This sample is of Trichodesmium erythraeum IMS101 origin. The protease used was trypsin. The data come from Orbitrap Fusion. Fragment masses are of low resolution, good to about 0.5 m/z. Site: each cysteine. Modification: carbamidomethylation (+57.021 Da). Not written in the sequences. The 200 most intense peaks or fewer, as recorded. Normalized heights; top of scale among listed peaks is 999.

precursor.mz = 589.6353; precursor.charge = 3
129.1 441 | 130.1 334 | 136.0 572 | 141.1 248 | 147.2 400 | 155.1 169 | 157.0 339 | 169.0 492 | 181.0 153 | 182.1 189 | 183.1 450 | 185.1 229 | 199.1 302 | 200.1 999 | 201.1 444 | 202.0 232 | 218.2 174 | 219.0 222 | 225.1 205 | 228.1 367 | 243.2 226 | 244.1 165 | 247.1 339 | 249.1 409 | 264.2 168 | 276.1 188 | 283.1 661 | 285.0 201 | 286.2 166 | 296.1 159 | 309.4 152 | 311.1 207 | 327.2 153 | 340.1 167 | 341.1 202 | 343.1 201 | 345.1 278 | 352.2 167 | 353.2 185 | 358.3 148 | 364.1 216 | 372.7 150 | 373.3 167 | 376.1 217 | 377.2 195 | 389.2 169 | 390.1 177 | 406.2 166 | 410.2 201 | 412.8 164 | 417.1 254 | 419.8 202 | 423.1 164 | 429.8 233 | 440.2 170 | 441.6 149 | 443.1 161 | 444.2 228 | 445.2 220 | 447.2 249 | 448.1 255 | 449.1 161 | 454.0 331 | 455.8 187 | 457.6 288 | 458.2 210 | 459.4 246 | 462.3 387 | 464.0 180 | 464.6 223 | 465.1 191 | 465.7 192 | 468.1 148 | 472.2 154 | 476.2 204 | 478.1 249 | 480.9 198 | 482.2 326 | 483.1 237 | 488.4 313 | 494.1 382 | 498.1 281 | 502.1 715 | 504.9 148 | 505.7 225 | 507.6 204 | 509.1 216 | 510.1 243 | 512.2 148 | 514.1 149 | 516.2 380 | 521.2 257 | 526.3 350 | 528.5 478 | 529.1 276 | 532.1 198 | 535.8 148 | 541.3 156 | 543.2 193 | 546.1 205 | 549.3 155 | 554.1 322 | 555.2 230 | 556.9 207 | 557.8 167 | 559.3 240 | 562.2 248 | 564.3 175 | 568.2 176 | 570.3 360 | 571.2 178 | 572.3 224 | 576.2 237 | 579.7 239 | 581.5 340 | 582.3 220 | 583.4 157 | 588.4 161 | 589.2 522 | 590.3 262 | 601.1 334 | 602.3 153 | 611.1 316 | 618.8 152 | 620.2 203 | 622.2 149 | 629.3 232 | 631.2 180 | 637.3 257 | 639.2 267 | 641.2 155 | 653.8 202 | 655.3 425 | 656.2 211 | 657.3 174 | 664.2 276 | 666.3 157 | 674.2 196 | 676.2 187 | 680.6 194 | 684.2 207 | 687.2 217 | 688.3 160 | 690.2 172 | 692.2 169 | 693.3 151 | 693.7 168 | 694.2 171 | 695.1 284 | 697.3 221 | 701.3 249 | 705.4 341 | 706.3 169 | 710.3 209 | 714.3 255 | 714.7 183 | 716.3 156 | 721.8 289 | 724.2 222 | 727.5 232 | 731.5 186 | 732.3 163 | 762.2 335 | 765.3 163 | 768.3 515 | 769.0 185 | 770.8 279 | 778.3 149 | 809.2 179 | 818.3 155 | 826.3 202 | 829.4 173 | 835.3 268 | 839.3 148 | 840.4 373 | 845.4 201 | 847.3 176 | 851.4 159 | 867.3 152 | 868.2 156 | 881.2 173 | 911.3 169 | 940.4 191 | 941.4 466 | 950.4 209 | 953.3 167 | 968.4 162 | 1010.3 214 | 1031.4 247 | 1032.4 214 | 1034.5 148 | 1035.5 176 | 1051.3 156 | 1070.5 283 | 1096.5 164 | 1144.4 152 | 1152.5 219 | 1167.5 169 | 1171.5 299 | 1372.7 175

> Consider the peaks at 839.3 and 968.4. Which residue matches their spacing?
Gap of 129.1 observed, consistent with residue mass 129.0 for glutamate (E).

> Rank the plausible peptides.
QVPANSTTEALEHLEK
Confidence in the match: good
Not ruled out: none in contention

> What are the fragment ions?
a2 at 200.1; y6 at 768.3; y1-H2O at 129.1; y5 at 655.3; y1 at 147.2; b2 at 228.1; y4 at 526.3; y13(2+) at 721.8; b5 at 510.1; y11(2+) at 629.3; y5 M+1 at 656.2; b11(2+) at 556.9; y2 at 276.1; y3 at 389.2; y8 at 968.4; y7 at 839.3

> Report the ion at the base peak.
The ion a2 gives the peak at m/z 200.1; it corresponds to the first 2 residues (QV), charge 1+, minus CO.

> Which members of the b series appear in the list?
b2, b5 and b11.